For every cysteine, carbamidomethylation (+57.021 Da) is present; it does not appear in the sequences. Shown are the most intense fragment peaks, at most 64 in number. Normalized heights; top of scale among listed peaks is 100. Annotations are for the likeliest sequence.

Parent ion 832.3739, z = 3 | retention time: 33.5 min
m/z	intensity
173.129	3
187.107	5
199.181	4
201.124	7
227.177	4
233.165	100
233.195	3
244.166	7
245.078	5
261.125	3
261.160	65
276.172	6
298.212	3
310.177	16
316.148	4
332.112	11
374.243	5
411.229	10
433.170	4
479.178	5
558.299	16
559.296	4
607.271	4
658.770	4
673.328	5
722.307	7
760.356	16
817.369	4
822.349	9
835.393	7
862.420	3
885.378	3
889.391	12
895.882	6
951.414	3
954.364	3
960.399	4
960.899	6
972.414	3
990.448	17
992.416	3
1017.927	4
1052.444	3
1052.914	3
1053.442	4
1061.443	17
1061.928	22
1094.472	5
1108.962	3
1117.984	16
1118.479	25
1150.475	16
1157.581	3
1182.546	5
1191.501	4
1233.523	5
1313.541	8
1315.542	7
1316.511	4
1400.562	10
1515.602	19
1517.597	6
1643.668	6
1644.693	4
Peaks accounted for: 173.129 -> int LS-CO; 201.124 -> int LS; 233.165 -> a2; 245.078 -> int DE; 261.160 -> b2; 276.172 -> int FK; 310.177 -> y2; 332.112 -> int SDE; 374.243 -> b3; 411.229 -> y3; 479.178 -> int SDEF; 558.299 -> y4; 673.328 -> y5; 760.356 -> y6; 822.349 -> y13^2; 889.391 -> y7; 895.882 -> y14^2; 951.414 -> y15-H2O^2; 960.399 -> y15^2; 960.899 -> b16-NH3^2; 972.414 -> y8-H2O; 990.448 -> y8; 1017.927 -> y16^2; 1052.444 -> y17-H2O^2; 1052.914 -> y17-NH3^2; 1061.443 -> y17^2; 1108.962 -> y18-H2O^2; 1117.984 -> y18^2; 1118.479 -> y18^2 iso1; 1150.475 -> y9; 1182.546 -> b10; 1191.501 -> y19^2; 1313.541 -> y10; 1400.562 -> y11; 1515.602 -> y12; 1643.668 -> y13
Top hit: LFLSDEFKDSYCTESDFTYK [99%]
Chemical formula: C113H159N23O39S
Calculated monoisotopic mass: 2494.0886 Da
Precursor mass error: +4.5 ppm
Explained intensity: 77%
Bond coverage: 18 of 19
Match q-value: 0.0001
Order taken from the database: Y19-K20

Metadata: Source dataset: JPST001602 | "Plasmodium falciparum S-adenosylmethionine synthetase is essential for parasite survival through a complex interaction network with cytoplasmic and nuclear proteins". Recorded for this sample: organism: Plasmodium falciparum; strain: NF54; extract: streptavidin pull-down of biotinylated proteins; method: nanoLC-MS/MS Orbitrap Exploris 480 DDA positive mode. The sample was digested using trypsin. Precursor fragmentation: HCD.